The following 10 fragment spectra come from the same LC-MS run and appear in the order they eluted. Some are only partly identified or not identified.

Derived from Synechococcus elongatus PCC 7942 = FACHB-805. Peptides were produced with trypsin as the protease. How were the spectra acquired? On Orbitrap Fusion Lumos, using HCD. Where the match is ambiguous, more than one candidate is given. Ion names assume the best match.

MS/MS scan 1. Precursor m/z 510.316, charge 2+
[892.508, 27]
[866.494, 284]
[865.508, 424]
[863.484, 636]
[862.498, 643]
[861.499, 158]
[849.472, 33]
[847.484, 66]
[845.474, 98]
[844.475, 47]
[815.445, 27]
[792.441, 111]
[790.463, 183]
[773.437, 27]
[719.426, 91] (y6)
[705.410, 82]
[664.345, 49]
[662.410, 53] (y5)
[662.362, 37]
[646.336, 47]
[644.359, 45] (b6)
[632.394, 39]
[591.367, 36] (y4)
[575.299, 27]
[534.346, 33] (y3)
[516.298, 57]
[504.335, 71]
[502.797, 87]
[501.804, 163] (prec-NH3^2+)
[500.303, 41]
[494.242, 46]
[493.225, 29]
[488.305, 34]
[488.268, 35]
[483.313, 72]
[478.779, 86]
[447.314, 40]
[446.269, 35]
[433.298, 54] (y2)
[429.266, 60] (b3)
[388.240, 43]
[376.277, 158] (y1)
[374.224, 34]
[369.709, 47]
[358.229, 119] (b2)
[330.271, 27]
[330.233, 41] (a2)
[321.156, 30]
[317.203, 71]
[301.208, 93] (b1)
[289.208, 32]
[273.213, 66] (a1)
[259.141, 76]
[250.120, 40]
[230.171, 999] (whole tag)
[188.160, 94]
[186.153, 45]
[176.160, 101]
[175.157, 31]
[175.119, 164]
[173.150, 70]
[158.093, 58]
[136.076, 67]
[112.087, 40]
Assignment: (+229.16)-AGAGTGK(+229.16)
Certainty: 0.90
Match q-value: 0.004
Observed mass: 1018.617 Da

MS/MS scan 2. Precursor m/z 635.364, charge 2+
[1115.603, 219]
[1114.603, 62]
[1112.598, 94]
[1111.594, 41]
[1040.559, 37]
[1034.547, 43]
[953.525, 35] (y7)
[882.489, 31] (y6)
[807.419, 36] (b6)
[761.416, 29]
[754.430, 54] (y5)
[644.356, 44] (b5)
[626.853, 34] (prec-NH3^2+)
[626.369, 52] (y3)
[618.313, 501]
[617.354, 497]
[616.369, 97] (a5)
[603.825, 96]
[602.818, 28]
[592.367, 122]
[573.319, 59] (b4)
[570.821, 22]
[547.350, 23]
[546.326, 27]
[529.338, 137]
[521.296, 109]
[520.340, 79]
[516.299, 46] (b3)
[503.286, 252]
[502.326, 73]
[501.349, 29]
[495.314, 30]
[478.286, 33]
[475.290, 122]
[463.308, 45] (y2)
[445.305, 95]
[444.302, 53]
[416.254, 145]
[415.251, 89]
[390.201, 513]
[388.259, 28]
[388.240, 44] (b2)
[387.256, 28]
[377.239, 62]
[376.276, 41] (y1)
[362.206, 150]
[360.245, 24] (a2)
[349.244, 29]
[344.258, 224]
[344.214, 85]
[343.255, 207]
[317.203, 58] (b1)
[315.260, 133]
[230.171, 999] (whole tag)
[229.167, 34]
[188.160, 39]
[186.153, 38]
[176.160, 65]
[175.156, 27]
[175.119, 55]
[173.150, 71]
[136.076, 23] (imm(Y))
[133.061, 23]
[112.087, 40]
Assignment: (+229.16)-SAQGAYSK(+229.16)
Certainty: 0.90
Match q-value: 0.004
Observed mass: 1268.713 Da

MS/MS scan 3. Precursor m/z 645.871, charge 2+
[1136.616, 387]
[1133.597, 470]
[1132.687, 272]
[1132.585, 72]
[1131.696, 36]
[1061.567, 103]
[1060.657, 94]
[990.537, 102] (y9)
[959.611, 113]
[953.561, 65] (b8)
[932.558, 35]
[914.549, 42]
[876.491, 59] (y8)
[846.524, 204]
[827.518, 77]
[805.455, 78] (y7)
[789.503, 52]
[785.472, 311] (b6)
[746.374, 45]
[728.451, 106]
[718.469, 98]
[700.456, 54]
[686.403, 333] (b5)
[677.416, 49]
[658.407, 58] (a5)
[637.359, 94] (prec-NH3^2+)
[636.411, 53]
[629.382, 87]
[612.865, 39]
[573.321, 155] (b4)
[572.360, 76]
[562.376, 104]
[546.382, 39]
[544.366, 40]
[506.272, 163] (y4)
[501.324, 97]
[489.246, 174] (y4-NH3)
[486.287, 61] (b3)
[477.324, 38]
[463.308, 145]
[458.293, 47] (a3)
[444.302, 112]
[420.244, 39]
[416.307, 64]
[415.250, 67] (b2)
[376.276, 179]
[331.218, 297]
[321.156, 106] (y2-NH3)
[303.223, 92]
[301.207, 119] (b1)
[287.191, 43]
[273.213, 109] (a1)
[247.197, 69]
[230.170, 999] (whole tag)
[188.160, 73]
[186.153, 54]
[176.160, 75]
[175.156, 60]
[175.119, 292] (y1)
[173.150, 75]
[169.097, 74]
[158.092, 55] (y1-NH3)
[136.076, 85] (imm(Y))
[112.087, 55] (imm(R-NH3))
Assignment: (+229.16)-ANASLVPAYR
Certainty: 0.99
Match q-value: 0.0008
Protein's organism: Synechococcus elongatus
Observed mass: 1289.727 Da

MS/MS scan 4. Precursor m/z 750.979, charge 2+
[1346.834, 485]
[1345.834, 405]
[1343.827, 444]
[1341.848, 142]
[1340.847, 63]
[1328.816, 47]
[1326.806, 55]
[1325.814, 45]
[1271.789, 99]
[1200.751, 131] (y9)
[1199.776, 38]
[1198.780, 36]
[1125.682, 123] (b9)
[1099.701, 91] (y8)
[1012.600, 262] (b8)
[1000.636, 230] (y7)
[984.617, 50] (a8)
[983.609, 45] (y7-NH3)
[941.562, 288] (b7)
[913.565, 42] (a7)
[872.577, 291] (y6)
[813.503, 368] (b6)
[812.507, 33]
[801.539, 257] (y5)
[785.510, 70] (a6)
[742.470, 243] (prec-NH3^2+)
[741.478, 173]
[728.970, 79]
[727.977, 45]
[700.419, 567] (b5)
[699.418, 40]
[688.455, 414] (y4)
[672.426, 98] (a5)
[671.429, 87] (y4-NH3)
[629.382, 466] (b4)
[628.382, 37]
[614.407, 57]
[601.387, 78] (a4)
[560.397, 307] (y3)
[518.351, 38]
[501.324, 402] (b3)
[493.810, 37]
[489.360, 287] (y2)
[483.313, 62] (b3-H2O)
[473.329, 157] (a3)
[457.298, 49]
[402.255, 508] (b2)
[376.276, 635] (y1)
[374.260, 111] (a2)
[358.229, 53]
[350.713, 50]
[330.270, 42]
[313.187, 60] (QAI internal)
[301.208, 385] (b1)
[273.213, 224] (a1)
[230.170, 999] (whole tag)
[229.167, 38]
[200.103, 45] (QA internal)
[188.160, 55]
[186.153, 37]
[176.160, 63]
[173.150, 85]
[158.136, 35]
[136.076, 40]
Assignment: (+229.16)-ATVQAIQAIK(+229.16)
Certainty: 0.99
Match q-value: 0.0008
Protein's organism: Synechococcus sp.
Observed mass: 1499.943 Da

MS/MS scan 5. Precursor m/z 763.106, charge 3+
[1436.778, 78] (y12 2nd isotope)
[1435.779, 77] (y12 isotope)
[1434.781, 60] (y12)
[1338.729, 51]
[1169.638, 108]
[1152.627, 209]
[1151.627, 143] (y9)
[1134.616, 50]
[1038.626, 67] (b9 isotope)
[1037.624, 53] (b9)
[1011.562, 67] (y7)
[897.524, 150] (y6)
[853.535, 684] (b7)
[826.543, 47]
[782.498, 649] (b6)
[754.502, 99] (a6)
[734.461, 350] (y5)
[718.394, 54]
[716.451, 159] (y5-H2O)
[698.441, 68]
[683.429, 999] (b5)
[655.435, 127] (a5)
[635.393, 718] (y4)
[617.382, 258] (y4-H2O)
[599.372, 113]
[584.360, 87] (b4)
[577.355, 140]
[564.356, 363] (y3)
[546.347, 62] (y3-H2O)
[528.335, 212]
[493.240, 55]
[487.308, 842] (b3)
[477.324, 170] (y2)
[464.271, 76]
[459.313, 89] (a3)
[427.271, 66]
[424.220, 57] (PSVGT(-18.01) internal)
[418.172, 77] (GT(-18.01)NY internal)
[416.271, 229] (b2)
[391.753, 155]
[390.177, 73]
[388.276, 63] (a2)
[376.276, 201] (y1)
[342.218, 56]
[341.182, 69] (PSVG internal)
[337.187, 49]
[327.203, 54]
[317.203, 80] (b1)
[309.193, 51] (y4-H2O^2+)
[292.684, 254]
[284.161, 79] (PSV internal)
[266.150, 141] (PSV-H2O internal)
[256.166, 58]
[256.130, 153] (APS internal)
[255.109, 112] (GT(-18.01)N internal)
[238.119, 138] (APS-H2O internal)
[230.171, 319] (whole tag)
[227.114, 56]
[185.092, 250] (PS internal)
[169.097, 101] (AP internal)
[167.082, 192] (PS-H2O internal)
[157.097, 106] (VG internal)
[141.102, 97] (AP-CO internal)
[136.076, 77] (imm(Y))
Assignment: (+229.16)-SVAPVVAPSVGT(-18.01)NYVASTK(+229.16)
Certainty: 0.75
Could also be: (+229.16)-SVAPVVAPS(-18.01)VGTNYVASTK(+229.16) (prob. 0.10); anything else (prob. 0.15)
Positional isomers that this scan does not fully resolve.
Observed mass: 2286.296 Da

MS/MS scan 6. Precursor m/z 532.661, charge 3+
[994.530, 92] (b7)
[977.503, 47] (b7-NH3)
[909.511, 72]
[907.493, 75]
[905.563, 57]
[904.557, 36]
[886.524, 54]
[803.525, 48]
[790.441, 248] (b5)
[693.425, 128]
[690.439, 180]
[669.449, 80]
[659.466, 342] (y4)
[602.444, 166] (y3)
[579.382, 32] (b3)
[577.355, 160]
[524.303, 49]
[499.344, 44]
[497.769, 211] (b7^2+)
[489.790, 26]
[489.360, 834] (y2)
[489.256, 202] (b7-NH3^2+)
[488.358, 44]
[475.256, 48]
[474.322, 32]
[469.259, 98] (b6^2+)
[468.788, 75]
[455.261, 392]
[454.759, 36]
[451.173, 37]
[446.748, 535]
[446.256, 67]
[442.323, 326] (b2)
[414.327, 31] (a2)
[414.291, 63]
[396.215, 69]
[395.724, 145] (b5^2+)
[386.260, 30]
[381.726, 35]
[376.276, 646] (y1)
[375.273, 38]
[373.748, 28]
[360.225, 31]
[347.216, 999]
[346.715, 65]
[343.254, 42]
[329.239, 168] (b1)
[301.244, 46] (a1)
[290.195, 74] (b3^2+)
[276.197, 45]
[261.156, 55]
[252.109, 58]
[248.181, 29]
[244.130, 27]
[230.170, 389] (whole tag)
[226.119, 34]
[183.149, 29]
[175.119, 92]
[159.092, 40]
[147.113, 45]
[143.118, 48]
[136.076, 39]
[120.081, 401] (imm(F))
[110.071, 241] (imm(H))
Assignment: (+229.16)-VLHD(-18.01)NFGIIK(+229.16)
Certainty: 0.85
Could also be: anything else (prob. 0.15)
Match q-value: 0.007
Observed mass: 1594.961 Da

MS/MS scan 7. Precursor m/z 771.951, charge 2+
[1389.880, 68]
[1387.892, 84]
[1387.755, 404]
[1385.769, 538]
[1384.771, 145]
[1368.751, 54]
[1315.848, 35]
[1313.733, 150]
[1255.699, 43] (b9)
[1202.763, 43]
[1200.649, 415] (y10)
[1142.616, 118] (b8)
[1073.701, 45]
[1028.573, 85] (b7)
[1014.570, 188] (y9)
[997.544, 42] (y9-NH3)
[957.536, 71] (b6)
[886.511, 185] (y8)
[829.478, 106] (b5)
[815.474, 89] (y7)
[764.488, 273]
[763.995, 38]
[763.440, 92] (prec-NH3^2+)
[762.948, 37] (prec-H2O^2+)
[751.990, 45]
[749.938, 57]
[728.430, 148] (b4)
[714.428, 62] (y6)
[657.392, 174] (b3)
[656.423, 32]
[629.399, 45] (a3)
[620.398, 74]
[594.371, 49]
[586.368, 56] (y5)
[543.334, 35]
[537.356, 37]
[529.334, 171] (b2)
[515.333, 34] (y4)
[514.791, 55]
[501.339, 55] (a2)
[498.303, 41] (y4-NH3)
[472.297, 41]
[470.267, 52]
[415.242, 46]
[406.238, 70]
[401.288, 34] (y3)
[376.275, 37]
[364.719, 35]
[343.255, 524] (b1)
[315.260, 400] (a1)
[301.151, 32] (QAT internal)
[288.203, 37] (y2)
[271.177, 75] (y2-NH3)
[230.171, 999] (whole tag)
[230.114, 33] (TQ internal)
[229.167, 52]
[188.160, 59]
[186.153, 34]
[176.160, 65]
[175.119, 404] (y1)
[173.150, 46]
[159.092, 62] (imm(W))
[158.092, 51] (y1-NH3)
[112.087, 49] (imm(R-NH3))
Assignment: (+229.16)-LWQATQANLLR
Certainty: 0.99
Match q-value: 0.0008
Protein's organism: Synechococcus elongatus
Observed mass: 1541.887 Da

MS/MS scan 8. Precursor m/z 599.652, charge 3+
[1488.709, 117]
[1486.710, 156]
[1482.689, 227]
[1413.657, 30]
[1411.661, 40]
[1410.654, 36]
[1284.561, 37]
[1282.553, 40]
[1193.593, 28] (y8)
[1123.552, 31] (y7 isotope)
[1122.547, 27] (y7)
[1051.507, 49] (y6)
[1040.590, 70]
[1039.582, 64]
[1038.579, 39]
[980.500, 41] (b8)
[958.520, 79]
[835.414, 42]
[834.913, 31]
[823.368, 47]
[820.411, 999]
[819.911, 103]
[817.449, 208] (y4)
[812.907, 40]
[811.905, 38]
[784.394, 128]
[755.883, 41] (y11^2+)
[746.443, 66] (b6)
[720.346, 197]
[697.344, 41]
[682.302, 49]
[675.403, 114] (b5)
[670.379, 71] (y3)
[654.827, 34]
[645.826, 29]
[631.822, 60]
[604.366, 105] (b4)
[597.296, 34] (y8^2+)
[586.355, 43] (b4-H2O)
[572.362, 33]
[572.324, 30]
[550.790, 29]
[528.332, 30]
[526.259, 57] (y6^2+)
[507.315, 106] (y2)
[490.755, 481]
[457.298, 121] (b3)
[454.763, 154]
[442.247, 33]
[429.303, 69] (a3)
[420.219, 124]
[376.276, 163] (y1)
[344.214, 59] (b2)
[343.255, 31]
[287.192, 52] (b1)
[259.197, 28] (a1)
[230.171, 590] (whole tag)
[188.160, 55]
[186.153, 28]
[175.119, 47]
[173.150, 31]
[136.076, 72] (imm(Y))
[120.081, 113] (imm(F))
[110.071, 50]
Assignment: (+229.16)-GGLFAAPDFYMK(+229.16) plus a sodium ion in place of a proton (+21.982 Da), site not determined
Certainty: 0.90
Protein's organism: Synechococcus elongatus
Observed mass: 1795.934 Da

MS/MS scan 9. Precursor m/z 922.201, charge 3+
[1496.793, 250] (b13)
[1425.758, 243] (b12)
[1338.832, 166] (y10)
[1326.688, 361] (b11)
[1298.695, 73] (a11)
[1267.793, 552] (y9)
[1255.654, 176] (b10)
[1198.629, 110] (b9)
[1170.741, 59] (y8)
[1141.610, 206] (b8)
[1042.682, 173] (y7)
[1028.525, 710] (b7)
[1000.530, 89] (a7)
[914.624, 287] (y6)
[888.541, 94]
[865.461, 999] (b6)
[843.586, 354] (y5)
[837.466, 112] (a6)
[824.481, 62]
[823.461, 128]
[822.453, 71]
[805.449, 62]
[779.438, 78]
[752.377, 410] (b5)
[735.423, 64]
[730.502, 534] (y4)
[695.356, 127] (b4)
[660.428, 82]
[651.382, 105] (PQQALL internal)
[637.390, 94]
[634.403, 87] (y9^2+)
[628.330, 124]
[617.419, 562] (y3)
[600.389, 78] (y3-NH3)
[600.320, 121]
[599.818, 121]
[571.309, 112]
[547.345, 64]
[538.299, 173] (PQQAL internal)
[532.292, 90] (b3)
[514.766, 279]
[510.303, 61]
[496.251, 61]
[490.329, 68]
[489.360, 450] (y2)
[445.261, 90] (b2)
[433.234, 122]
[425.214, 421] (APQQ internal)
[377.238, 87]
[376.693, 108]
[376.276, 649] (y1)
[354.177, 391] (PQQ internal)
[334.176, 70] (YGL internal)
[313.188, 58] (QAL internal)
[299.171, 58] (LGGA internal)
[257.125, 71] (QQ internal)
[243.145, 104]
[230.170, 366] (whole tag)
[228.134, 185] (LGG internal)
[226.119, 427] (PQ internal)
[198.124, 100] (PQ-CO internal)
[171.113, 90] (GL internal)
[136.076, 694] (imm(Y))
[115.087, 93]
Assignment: (+229.16)-SQSYGLYLGGAVAPQQALLQIK(+229.16) picked at isotope +1
Certainty: 0.99
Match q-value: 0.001
Protein's organism: Synechococcus elongatus
Observed mass: 2763.581 Da (M+1 peak)

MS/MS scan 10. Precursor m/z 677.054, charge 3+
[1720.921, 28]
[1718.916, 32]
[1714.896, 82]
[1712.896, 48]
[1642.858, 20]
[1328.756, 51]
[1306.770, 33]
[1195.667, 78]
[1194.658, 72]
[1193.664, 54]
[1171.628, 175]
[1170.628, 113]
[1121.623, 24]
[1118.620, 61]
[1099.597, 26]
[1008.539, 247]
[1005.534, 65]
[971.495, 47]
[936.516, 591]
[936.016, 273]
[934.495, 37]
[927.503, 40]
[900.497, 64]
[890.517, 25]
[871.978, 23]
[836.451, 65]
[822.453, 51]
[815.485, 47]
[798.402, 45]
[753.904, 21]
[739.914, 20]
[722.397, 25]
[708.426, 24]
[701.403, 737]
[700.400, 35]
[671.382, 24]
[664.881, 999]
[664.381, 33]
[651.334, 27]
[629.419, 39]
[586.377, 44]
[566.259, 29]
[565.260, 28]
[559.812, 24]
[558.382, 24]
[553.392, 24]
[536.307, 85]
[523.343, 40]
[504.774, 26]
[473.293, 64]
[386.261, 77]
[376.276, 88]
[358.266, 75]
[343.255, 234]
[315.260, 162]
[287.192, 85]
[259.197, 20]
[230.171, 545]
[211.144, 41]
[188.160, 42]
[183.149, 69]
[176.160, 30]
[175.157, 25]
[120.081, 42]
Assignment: no confident match
Observed mass: 2028.140 Da